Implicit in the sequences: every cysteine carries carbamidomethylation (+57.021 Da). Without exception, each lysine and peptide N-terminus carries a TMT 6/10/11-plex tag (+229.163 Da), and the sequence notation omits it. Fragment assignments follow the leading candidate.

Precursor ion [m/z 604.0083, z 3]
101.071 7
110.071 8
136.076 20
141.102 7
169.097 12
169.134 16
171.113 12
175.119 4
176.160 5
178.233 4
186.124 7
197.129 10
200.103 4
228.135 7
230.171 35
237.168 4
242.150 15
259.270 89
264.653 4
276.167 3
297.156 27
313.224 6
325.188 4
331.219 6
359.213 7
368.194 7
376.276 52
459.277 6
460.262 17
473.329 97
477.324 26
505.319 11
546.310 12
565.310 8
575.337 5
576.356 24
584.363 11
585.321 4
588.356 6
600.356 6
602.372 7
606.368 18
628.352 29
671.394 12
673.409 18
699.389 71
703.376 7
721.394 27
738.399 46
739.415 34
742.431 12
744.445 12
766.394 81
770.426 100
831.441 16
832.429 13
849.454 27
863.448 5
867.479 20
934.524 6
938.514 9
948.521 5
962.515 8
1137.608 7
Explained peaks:
376.276: y(1)+
473.329: y(2)+
237.168: y(2)++
602.372: y(3)+
673.409: y(4)+
744.445: y(5)+
359.213: b(1)+
460.262: b(2)+
628.352: b(4)+
699.389: b(5)+
770.426: b(6)+
867.479: b(7)+
938.514: b(8)+
1137.608: b(10)+
584.363: y(3)-H2O+
331.219: a(1)+
600.356: a(4)+
671.394: a(5)+
742.431: a(6)+
141.102: PA-CO internal
169.097: PA internal
200.103: AQ internal
297.156: PAQ internal
368.194: APAQ internal
101.071: imm. Q
230.171: intact tag
Suggested sequence: ETPAAAPAQAAEPK
Probability: 99%
Chemical formula: C74[13C]8H134N18[15N]2O25; Calculated mass: 1809.0038 Da; Precursor mass error: -0.4 ppm; Intensity explained: 50%; Bond coverage: 12 of 13; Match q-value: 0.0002; Source protein: Non-homologous end joining protein Ku (ku, O34859); Protein's organism: Bacillus subtilis; Neutral mass: 1809.003 Da

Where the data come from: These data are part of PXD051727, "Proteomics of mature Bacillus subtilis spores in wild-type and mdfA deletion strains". Source organism: Bacillus subtilis PY79. Enzyme: trypsin. These spectra were measured on Orbitrap Fusion.